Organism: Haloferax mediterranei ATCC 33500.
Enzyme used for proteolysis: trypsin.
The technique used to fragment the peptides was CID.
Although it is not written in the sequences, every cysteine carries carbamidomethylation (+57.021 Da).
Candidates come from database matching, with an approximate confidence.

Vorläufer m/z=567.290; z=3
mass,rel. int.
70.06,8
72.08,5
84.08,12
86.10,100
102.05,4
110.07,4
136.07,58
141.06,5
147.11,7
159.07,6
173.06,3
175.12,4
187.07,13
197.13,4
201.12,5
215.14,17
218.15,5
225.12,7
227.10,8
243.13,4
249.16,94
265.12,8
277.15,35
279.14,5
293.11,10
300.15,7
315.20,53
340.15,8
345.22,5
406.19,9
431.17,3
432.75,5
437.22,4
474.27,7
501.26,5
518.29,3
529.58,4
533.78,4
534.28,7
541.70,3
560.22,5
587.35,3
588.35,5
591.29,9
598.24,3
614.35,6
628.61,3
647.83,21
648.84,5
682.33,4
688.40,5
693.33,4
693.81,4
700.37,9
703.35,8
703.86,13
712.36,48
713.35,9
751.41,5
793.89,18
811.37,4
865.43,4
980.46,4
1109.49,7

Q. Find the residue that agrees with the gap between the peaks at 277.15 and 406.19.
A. The gap comes to 129.04. The residue that fits is glutamate (E), residue mass 129.04.

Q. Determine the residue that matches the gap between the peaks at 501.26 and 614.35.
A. Gap of 113.09 observed, consistent with residue mass 113.08 for leucine or isoleucine (L/I).

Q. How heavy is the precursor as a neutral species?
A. That works out to 1698.848 Da: (m/z − 1.00728) × 3.

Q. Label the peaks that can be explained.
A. immonium L/I at 86.10, a2+ at 249.16, immonium Y at 136.07, y3+ at 315.20, y13++ at 712.36, b2+ at 277.15, y12++ at 647.83, y14++ at 793.89, y13-NH3++ at 703.86, int. YE at 293.11, b3+ at 406.19, y11++ at 591.29, immonium P at 70.06, y13-H2O++ at 703.35, int. YE-CO at 265.12, int. EL-H2O at 225.12, y1+ at 147.11, y6+ at 614.35, y8++ at 432.75, y7+ at 751.41, y5+ at 501.26, y2+ at 218.15, y2-NH3+ at 201.12, y10++ at 533.78, int. EL at 243.13, b12++ at 693.33, immonium H at 110.07, int. HLAD at 437.22

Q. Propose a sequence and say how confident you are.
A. LYELDSDIHLADPAK
Certainty: almost certain
Likely also present: DALPEDQQLTLEVAR [z=3] - y1+ at 175.12, b2+ at 187.07, b3+ at 300.15, y4+ at 474.27, y5+ at 587.35, y6+ at 688.40